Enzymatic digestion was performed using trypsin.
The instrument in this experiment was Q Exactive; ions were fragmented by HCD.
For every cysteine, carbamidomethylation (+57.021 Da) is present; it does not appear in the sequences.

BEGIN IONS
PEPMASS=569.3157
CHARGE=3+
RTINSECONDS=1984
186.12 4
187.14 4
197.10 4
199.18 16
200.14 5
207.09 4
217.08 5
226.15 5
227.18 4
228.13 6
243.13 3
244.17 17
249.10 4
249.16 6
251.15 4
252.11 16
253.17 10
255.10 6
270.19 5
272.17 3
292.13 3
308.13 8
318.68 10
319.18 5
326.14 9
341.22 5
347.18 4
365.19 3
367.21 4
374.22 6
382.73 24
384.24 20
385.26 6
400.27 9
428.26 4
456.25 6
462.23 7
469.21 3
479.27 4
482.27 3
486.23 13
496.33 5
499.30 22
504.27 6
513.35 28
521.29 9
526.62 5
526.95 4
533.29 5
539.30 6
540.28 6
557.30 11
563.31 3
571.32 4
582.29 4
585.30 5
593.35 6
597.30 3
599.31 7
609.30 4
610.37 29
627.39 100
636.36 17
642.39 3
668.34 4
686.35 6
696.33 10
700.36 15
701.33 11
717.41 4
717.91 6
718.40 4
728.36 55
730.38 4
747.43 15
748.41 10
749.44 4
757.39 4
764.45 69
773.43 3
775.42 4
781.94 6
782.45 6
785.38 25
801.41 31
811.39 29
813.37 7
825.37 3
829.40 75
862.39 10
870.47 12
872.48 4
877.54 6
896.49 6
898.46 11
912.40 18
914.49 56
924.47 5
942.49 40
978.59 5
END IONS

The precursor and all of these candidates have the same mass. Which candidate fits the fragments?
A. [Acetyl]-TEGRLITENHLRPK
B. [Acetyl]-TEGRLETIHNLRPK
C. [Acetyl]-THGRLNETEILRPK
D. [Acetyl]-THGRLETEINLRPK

B, peptide [Acetyl]-TEGRLETIHNLRPK.

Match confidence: 99%
Peak annotations: 627.39 [y5]; 829.40 [b7]; 764.45 [y6]; 914.49 [a8]; 728.36 [b6]; 942.49 [b8]; 801.41 [a7]; 811.39 [b7-H2O]; 610.37 [y5-NH3]; 513.35 [y4]; 382.73 [y6++]; 384.24 [internal NLR]; 244.17 [y2]; 252.11 [internal HN]; 700.36 [a6]; 747.43 [y6-NH3]; 486.23 [b4]; 400.27 [y3]; 521.29 [internal HNLR]; 599.31 [b5]; 456.25 [internal EGRL]; 255.10 [b2-H2O]; 717.91 [y12++ M+1]; 374.22 [y6-NH3++]; 781.94 [y13++]; 877.54 [y7]; 228.13 [internal NL]; 540.28 [b9++]; 200.14 [internal NL-CO]; 270.19 [internal RL]; 978.59 [y8]; 226.15 [y2-H2O]; 924.47 [b8-H2O]; 496.33 [y4-NH3]; 717.41 [y12++]; 571.32 [a5]; 251.15 [internal IH]; 582.29 [b5-NH3]; 365.19 [internal IHN]; 563.31 [parent-H2O+++]; 597.30 [b10++]; 773.43 [y13-NH3++]; 469.21 [b4-NH3]; 243.13 [internal LE]